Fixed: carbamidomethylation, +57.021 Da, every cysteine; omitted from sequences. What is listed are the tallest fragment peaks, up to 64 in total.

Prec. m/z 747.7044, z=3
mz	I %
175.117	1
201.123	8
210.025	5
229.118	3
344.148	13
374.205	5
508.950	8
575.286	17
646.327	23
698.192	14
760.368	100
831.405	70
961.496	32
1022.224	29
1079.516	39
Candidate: DLDFSKPYILAM(ox)ANAGTQGGR
Match probability: 90%
Elemental formula: C97H153N27O32S
Theoretical neutral mass: 2240.0896 Da
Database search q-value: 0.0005
Fragment matches: y8 at 760.368, y9 at 831.405, y7 at 646.327, y6 at 575.286, b3 at 344.148, a2 at 201.123, internal-PYI at 374.205, b2 at 229.118, y1 at 175.117

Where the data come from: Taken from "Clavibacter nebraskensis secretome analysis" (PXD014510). Sample source (organism): Clavibacter nebraskensis NCPPB 2581. Proteolysis: trypsin. Instrument for these spectra: Q Exactive.